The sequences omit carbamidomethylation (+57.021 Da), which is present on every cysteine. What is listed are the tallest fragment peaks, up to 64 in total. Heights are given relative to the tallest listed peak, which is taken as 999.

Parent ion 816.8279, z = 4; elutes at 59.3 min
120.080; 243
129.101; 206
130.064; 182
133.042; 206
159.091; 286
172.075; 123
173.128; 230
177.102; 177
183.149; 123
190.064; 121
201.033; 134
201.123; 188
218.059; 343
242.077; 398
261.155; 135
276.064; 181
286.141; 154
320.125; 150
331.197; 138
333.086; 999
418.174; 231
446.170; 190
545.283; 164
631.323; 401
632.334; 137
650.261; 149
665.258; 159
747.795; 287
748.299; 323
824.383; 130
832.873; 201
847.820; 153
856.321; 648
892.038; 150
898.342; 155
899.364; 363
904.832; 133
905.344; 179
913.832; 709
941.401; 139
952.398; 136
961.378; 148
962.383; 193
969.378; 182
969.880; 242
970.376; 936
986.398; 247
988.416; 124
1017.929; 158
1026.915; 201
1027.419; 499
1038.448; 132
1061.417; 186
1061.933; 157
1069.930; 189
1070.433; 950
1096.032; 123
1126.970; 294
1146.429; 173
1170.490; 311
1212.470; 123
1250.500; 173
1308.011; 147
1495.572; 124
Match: GCDLGFDCSLSIIDGCPNHCSPHCDENK
Assignment confidence: firm, 99%
Other possibilities: -
Mods: only the fixed ones; Elemental formula: C130H198N40O49S5; Calculated monoisotopic mass: 3263.2835 Da; Error: -0.3 ppm; Intensity explained: 64%; Backbone bonds with an ion: 18 of 27; Measured neutral mass: 3263.282 Da; Stretches of unproven order: G1-C2, G5-F6, G15-C16, P17-H19, P22-H23, C24-E26, N27-K28
Fragment assignments:
- 261.16: y2
- 665.26: y5
- 899.36: y7
- 986.40: y8
- 1146.43: y9
- 747.80: y12++
- 856.32: y14++
- 913.83: y15++
- 970.38: y16++
- 1026.92: y17++
- 1070.43: y18++
- 1126.97: y19++
- 1170.49: y20++
- 1250.50: y21++
- 1308.01: y22++
- 218.06: b2
- 333.09: b3
- 446.17: b4
- 650.26: b6
- 1212.47: b11
- 129.10: y1-H2O
- 969.38: y8-NH3
- 904.83: y15-H2O++
- 961.38: y16-H2O++
- 190.06: a2
- 418.17: a4
- 173.13: SL-CO internal
- 201.12: SL internal
- 276.06: CD internal
- 286.14: DLG internal
- 320.13: GFD internal
- 120.08: imm(F)
- 133.04: imm(C(cam))
- 748.30: y12++ M+1

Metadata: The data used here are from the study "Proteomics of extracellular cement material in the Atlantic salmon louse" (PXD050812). Organism: Lepeophtheirus salmonis. The digesting enzyme was trypsin. Spectra were recorded on Orbitrap Eclipse using HCD fragmentation.